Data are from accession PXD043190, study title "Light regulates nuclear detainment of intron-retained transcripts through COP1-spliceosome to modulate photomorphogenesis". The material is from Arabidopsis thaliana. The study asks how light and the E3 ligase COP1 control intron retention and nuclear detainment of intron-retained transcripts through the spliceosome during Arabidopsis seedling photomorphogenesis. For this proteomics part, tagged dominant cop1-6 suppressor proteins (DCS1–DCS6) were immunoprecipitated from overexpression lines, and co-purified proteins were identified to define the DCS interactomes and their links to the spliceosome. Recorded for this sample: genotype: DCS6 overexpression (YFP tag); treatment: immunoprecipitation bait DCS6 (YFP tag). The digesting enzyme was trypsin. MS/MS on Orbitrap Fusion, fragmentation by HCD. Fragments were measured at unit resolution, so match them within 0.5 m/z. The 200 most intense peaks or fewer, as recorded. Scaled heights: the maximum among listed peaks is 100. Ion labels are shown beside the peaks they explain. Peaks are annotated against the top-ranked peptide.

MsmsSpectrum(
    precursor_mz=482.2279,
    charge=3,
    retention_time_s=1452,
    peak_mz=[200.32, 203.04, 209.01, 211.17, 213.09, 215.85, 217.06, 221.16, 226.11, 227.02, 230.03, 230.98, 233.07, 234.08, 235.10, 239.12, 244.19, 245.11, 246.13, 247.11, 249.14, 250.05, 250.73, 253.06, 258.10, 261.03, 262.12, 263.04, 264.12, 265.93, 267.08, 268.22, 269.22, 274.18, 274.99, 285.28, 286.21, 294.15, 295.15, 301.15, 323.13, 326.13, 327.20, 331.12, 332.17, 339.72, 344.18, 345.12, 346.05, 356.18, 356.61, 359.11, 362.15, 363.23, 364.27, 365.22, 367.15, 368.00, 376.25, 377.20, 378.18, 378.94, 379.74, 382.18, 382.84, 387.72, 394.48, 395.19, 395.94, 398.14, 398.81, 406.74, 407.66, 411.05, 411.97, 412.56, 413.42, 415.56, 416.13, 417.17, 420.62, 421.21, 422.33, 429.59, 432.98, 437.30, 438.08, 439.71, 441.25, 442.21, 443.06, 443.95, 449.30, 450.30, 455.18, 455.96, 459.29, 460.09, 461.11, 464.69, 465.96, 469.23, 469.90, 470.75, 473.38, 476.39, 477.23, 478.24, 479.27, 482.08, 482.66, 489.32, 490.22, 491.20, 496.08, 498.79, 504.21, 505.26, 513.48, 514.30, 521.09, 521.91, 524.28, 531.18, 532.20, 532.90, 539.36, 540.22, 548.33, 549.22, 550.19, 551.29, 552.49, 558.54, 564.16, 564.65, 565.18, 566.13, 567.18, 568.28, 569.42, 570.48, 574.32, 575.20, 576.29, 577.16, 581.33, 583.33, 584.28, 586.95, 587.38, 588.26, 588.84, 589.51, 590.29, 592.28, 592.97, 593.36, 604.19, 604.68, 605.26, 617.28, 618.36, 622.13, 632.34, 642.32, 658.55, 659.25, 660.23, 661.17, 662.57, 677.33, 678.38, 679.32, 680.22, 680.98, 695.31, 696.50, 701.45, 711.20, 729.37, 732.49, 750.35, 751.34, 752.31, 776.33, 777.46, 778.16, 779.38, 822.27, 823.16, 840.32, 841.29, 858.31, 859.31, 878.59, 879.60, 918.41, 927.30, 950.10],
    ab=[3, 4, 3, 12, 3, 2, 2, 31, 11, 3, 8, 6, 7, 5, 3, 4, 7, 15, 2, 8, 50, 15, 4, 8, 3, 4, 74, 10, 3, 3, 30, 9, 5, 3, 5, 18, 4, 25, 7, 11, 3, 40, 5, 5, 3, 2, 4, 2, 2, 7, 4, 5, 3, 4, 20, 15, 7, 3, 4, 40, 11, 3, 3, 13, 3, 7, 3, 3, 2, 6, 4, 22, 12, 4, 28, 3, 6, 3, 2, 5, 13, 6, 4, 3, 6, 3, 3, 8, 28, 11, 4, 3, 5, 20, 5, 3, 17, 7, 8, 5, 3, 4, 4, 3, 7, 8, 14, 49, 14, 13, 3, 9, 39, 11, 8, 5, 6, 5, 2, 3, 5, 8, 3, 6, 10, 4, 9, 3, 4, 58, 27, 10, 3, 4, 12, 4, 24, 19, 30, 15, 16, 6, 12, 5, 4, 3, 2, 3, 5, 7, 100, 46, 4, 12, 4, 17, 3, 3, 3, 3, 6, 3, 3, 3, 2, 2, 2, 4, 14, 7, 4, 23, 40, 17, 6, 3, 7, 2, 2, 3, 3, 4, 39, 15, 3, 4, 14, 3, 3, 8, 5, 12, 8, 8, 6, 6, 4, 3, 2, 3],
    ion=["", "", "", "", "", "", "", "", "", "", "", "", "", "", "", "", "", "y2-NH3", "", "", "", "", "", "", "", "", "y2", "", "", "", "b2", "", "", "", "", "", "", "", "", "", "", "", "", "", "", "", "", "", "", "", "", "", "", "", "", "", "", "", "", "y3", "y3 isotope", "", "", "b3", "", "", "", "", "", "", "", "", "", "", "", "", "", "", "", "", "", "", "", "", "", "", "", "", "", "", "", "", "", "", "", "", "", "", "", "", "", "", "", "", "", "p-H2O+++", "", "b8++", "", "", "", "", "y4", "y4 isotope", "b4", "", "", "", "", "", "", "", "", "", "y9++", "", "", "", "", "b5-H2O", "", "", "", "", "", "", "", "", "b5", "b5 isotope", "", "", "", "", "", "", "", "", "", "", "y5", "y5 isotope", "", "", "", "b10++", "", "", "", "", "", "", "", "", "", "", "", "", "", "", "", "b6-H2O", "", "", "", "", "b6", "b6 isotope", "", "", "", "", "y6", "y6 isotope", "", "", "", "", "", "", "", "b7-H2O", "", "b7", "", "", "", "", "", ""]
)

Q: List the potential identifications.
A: {"EHDNAKYPLDDK": "very strong, 99%"}

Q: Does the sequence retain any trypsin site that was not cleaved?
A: Yes: after K6 (1 in all).

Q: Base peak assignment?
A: m/z 587.38: y5, the last 5 residues (PLDDK), charge 1+.